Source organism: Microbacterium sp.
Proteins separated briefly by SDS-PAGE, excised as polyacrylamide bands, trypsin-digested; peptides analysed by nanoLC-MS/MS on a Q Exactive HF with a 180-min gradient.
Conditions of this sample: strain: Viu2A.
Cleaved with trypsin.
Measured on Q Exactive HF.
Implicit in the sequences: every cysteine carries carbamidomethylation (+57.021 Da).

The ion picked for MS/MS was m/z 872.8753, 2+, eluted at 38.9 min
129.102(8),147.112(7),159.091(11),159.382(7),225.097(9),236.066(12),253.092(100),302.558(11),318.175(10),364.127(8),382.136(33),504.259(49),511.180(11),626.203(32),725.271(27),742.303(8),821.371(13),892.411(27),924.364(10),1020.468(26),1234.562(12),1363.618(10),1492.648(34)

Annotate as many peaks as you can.
y1+ +K at 147.112 | y3+ +GN at 318.175 | y4+ +W at 504.259 | y7+ +STE at 821.371 | y8+ +A at 892.411 | y9+ +Q at 1020.468 | y11+ +DV at 1234.562 | y12+ +E at 1363.618 | y13+ +E at 1492.648 | b2+ +DH at 253.092 | b3+ +E at 382.136 | b4+ +E at 511.180 | b5+ +D at 626.203 | b6+ +V at 725.271 | b8+ +QA at 924.364 | y1-H2O+ at 129.102 | b3-H2O+ at 364.127 | a2+ at 225.097 | immonium W at 159.091

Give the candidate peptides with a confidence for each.
DHEEDVQASTEWGNK
Estimated confidence: confident, 99%

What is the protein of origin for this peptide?
PspA/IM30 family protein (NMQ05_11045, A0ACD4B208, Microbacterium maritypicum), residues 63 to 77; it is shared, with other genes numbering 2.

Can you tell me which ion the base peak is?
That peak, m/z 253.092, is b2+: the first 2 residues (DH), charge 1+.

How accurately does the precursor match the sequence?
+1.4 ppm, based on a calculated m/z of 872.8741.

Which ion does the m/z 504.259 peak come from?
That's y4+ at m/z 504.259, in other words the last 4 residues (WGNK), charge 1+.